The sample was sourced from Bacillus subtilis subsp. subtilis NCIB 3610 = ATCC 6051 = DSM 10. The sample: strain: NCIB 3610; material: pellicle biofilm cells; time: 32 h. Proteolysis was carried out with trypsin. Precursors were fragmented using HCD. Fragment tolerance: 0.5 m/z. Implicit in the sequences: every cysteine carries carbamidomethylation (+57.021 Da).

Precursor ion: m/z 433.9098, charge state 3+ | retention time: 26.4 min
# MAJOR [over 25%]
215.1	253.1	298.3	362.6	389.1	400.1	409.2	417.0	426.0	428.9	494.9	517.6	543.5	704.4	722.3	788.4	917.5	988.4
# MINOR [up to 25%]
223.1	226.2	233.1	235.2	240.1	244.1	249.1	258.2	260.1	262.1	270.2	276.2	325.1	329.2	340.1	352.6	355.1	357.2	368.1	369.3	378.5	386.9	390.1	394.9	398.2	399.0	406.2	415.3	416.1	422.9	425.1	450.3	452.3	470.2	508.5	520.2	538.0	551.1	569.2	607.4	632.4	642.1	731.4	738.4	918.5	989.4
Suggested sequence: LTPAEGVDKIEK, probability 99%
Calculated monoisotopic mass: 1298.7082 Da; Error: -0.5 ppm; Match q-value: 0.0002; From protein: Putative hydrolase YtaP (ytaP, O34973); Protein positions: 246-257; Organism: Bacillus subtilis
Assignments:
215.1: b2
276.2: y2
362.6: y10+++
389.1: y3
394.9: y7++
494.9: y9++
517.6: y4
543.5: y10++
569.2: b6
632.4: y5
731.4: y6
788.4: y7
917.5: y8
918.5: y8 M+1
988.4: y9
989.4: y9 M+1